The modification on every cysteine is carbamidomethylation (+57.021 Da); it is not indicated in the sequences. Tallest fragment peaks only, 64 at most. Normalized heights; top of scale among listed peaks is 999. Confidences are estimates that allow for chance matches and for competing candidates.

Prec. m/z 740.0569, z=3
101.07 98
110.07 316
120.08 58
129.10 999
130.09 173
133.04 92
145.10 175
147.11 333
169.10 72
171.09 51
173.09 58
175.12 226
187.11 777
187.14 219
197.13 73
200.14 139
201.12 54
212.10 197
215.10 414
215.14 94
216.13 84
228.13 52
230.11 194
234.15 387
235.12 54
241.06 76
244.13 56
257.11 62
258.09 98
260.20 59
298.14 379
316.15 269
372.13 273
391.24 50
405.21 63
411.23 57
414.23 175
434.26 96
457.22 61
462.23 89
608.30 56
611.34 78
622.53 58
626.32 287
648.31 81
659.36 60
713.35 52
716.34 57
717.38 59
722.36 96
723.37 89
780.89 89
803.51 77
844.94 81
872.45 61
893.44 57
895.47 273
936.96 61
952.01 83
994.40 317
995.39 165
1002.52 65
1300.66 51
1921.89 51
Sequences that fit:
  DVTLTKDEGIRPGTTAESLSK [confident]
PTMs: none
Chemical formula: C93H160N26O36
Error: +0.0 ppm
Share of listed intensity explained: 49%
Cleavages seen: 10 of 20
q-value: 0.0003
Taxon: Neurospora crassa
Stretches of unproven order: D1-V2, E8-P12, G13-E17, S18-L19
Labelled peaks:
101.07 98 n/a
110.07 316 n/a
120.08 58 n/a
129.10 999 y_1-H2O
130.09 173 y_1-NH3
133.04 92 n/a
145.10 175 n/a
147.11 333 y_1
169.10 72 n/a
171.09 51 n/a
173.09 58 n/a
175.12 226 n/a
187.11 777 a_2
187.14 219 n/a
197.13 73 n/a
200.14 139 n/a
201.12 54 n/a
212.10 197 n/a
215.10 414 b_2
215.14 94 n/a
216.13 84 y_2-H2O
228.13 52 n/a
230.11 194 n/a
234.15 387 y_2
235.12 54 n/a
241.06 76 n/a
244.13 56 n/a
257.11 62 n/a
258.09 98 n/a
260.20 59 n/a
298.14 379 b_3-H2O
316.15 269 b_3
372.13 273 n/a
391.24 50 n/a
405.21 63 n/a
411.23 57 b_4-H2O
414.23 175 n/a
434.26 96 y_4
457.22 61 n/a
462.23 89 n/a
608.30 56 n/a
611.34 78 n/a
622.53 58 n/a
626.32 287 n/a
648.31 81 n/a
659.36 60 n/a
713.35 52 n/a
716.34 57 n/a
717.38 59 y_7-H2O
722.36 96 n/a
723.37 89 y_14++
780.89 89 y_15++
803.51 77 n/a
844.94 81 y_16++
872.45 61 n/a
893.44 57 y_9
895.47 273 y_17++
936.96 61 n/a
952.01 83 y_18++
994.40 317 n/a
995.39 165 n/a
1002.52 65 y_19++
1300.66 51 n/a
1921.89 51 n/a

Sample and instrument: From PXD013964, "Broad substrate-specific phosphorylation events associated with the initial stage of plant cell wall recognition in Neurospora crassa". Taxon: Neurospora crassa. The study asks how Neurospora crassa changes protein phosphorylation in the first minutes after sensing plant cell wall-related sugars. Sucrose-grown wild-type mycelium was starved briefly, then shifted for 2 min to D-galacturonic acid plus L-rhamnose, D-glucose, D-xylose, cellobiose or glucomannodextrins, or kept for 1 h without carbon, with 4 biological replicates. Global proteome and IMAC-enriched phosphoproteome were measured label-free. Experimental condition: strain: FGSC 2489; genotype: wild type; medium: Vogel's salts, pre-grown on 2% sucrose; treatment: cellobiose; dose: 0.5%; time: 2 minute. Proteins were cut into peptides with trypsin. The instrument was Q Exactive.